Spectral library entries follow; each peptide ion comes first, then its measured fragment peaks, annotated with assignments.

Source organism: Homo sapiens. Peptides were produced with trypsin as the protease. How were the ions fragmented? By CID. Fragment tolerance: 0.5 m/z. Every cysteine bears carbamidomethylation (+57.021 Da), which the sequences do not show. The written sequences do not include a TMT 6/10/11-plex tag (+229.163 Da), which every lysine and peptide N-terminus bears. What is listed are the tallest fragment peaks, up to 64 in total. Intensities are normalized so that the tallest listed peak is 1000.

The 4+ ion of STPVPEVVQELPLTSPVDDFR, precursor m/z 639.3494
BEGIN PEAKS
258.19 -- 94 [b3^2]
322.26 -- 160 [y2]
326.18 -- 56 [y5^2]
374.84 -- 274 [y6^2]
376.30 -- 92
418.33 -- 203 [b2 or y7^2]
427.20 -- 50
447.21 -- 52
470.30 -- 557
471.38 -- 74
494.37 -- 58
502.80 -- 70
520.10 -- 484
552.12 -- 52 [y4]
553.38 -- 93
554.17 -- 64
564.96 -- 155 [y10-H2O^2]
568.27 -- 57
574.08 -- 678 [y10^2]
580.00 -- 43
588.53 -- 181
591.53 -- 45
597.29 -- 318
600.14 -- 44
614.33 -- 1000 [b4]
615.46 -- 297 [b4+i]
616.49 -- 51
618.26 -- 43
623.25 -- 57
627.11 -- 63
630.52 -- 420 [y11^2]
648.73 -- 503 [b10^2]
682.30 -- 116
683.28 -- 45
694.90 -- 102 [y12^2]
705.31 -- 348 [b11^2]
707.36 -- 44
741.11 -- 66
748.31 -- 446 [y6]
749.41 -- 222 [y6+i]
750.78 -- 197
753.49 -- 65 [b12^2]
759.13 -- 345 [y13^2]
790.64 -- 65
792.62 -- 51
795.27 -- 128
796.35 -- 53
799.99 -- 57
808.80 -- 171 [y14^2]
810.06 -- 46 [b13^2]
835.26 -- 153 [y7]
836.39 -- 73 [y7+i]
840.27 -- 132 [b6]
860.88 -- 46
886.33 -- 44
895.14 -- 85 [b15-H2O^2]
936.37 -- 56 [y8]
937.31 -- 50
939.53 -- 95 [b7]
961.91 -- 43
962.97 -- 74
971.50 -- 299 [y17^2]
1038.63 -- 51 [b8]
1146.67 -- 57 [y10]
END PEAKS
Probability correct: 0.99

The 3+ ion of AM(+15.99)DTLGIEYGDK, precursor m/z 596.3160
BEGIN PEAKS
230.26 -- 41
247.04 -- 32
275.15 -- 31
300.29 -- 36
356.28 -- 211 [y4^2]
376.35 -- 234 [y1]
377.30 -- 55 [y1+i]
411.52 -- 45
417.96 -- 67
420.70 -- 84 [y5^2]
434.87 -- 38
460.48 -- 96
465.34 -- 55
473.07 -- 38
474.37 -- 812 [b7^2]
475.38 -- 27
477.08 -- 38
490.39 -- 34
491.29 -- 374 [y2]
492.33 -- 160 [y2+i]
496.26 -- 28
505.80 -- 103 [y7^2]
530.17 -- 115
534.74 -- 86
538.21 -- 79
538.98 -- 1000 [b8^2]
543.52 -- 47
544.27 -- 114
547.57 -- 48
548.26 -- 934 [y3]
549.24 -- 178 [y3+i]
574.99 -- 31
576.26 -- 67
579.69 -- 49
584.28 -- 58
585.05 -- 35
587.62 -- 114
590.37 -- 83 [precursor-H2O^3]
606.45 -- 121
620.24 -- 516 [b9^2]
620.99 -- 137
630.06 -- 28
648.66 -- 434 [b10^2]
649.36 -- 274
653.46 -- 41
691.42 -- 46
693.36 -- 40 [y4-H2O]
697.36 -- 30
698.01 -- 33
706.23 -- 80 [b11^2]
711.28 -- 457 [y4]
712.41 -- 96 [y4+i]
749.40 -- 27
777.39 -- 139 [b5]
778.32 -- 41 [b5+i]
816.05 -- 27
830.53 -- 63
834.42 -- 198 [b6]
835.51 -- 43 [b6+i]
840.36 -- 112 [y5]
947.55 -- 256 [b7]
948.54 -- 41 [b7+i]
1076.60 -- 235 [b8]
1077.64 -- 114 [b8+i]
END PEAKS
Probability correct: 0.99

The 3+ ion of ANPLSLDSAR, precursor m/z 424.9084
BEGIN PEAKS
230.13 -- 18
239.16 -- 40
242.80 -- 52
256.13 -- 16
256.77 -- 198 [b3^2]
277.83 -- 21
281.45 -- 40 [y5^2]
286.75 -- 14
294.66 -- 13
295.89 -- 67
298.61 -- 16
299.31 -- 324
313.31 -- 337 [b4^2]
324.84 -- 85 [y6^2]
332.28 -- 28
333.18 -- 36 [y3]
340.38 -- 25
342.39 -- 69
347.68 -- 19
349.28 -- 16
356.81 -- 168 [b5^2]
376.12 -- 422
377.27 -- 44
384.89 -- 59
389.83 -- 17
390.70 -- 14
398.90 -- 333
401.50 -- 17
404.45 -- 177 [b6-H2O^2]
413.24 -- 128 [b6^2]
415.38 -- 185 [b2]
416.39 -- 45 [b2+i]
418.96 -- 1000 [precursor-H2O^3]
419.70 -- 37
420.94 -- 15
435.54 -- 21
440.13 -- 24
448.17 -- 132 [y4]
449.41 -- 386
450.43 -- 14
457.21 -- 17
470.91 -- 17
476.47 -- 15
477.33 -- 237
478.29 -- 47
505.24 -- 56
512.35 -- 13
514.44 -- 19
531.70 -- 16
561.45 -- 93 [y5]
590.19 -- 24
610.36 -- 26
619.33 -- 20
625.41 -- 43 [b4]
637.14 -- 13
648.27 -- 407 [y6]
649.33 -- 119 [y6+i]
682.73 -- 17
683.41 -- 147
684.36 -- 33
694.26 -- 28
712.33 -- 21 [b5]
796.43 -- 20
797.55 -- 14
END PEAKS
Probability correct: 0.99

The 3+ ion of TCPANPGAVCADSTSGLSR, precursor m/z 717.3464
BEGIN PEAKS
262.17 -- 208 [y2]
375.25 -- 61 [y3]
432.26 -- 417 [y4]
433.18 -- 105 [y4+i]
455.81 -- 69
464.63 -- 369
491.22 -- 135 [b2]
500.05 -- 854
519.19 -- 352 [y5]
520.34 -- 107 [y5+i]
527.27 -- 120 [y10^2]
528.10 -- 71
549.48 -- 694 [b9^2]
557.68 -- 59
576.78 -- 138 [y11^2]
577.54 -- 80
583.66 -- 79
584.37 -- 66
619.50 -- 304
620.24 -- 246 [y6]
621.35 -- 118 [y6+i]
629.53 -- 154 [b10^2]
630.44 -- 64
659.36 -- 164 [b4]
665.05 -- 115 [b11^2]
668.46 -- 96
669.13 -- 69
671.22 -- 134
672.20 -- 76
680.64 -- 68
685.95 -- 90
689.58 -- 425 [y14^2]
696.90 -- 130
699.73 -- 158
705.74 -- 1000
707.26 -- 142 [y7]
708.59 -- 245
765.82 -- 111 [b13^2]
766.63 -- 168
773.29 -- 606 [b5]
774.29 -- 305 [b5+i]
775.36 -- 65
798.51 -- 72
807.84 -- 384
822.32 -- 350 [y8]
823.40 -- 170 [y8+i]
841.81 -- 125
842.83 -- 72
851.35 -- 644
875.71 -- 71
879.87 -- 355
888.86 -- 82 [b16^2]
893.34 -- 259 [y9]
894.46 -- 150 [y9+i]
945.52 -- 842
988.68 -- 106 [b18^2]
998.50 -- 250 [b8]
999.50 -- 158 [b8+i]
1053.43 -- 309 [y10]
1054.45 -- 177 [y10+i]
1055.35 -- 101
1097.43 -- 190 [b9]
1098.47 -- 208
1152.57 -- 82 [y11]
END PEAKS
Probability correct: 0.99